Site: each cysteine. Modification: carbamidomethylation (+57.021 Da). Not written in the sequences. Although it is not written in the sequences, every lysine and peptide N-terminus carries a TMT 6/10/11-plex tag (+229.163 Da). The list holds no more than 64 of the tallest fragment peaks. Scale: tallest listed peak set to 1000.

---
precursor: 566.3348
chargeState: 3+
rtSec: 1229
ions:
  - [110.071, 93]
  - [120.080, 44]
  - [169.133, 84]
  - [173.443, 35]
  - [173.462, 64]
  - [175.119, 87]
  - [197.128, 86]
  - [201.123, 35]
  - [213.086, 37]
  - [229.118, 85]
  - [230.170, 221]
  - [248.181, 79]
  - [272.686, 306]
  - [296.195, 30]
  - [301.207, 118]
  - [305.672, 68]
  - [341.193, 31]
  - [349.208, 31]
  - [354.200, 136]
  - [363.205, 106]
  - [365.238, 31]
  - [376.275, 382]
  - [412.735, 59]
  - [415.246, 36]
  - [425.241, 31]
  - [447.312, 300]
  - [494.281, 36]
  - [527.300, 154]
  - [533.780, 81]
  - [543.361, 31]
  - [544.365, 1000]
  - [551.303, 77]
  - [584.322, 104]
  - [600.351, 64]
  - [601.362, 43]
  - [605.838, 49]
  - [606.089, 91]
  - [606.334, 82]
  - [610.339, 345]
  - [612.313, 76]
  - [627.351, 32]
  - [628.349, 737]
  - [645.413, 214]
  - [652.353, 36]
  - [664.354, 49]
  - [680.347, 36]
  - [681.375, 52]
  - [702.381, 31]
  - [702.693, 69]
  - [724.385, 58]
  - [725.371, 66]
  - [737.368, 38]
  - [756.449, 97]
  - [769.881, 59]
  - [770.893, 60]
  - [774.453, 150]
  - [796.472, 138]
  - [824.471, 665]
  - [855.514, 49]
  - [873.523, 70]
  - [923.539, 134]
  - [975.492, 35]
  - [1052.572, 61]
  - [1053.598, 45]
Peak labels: 169.133 [int. PV-CO] | 197.128 [int. PV] | 201.123 [int. VE-CO] | 229.118 [int. VE] | 230.170 [cleaved tag] | 272.686 [y3^2] | 296.195 [int. PVV] | 301.207 [b1] | 376.275 [y1] | 425.241 [int. PVVE] | 447.312 [y2] | 527.300 [b3] | 544.365 [y3] | 600.351 [a4] | 610.339 [b4-H2O] | 628.349 [b4] | 645.413 [y4] | 756.449 [y5-H2O] | 774.453 [y5] | 796.472 [a6] | 824.471 [b6] | 855.514 [y6-H2O] | 873.523 [y6] | 923.539 [b7] | 1052.572 [b8]
Suggested sequence: APETPVVETPAK
Estimated confidence: 99%
Mods: only the fixed ones
Molecular formula: C71[13C]8H131N15[15N]2O23
Monoisotopic mass: 1695.9813 Da
Error: +0.8 ppm
Explained intensity: 71%
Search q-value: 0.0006
From protein: Plasma membrane-associated cation-binding protein 2 (PCAP2, Q9LU05)
Organism: Arabidopsis thaliana
Precursor neutral mass: 1695.983 Da
Order taken from the database: P2-E3, P5-V6

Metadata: The sample was prepared from Arabidopsis thaliana. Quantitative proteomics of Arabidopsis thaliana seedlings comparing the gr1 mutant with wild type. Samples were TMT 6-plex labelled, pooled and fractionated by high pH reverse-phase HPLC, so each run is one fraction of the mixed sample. Liquid nitrogen grinding, urea lysis, TCA precipitation, trypsin digestion, TMT 6-plex labelling, high pH RP-HPLC into 18 fractions, nanoLC-MS/MS on Q Exactive with EASY-nLC 1000. The sample: material: seedling. The digestion used trypsin. Instrument and fragmentation method: Q Exactive, HCD.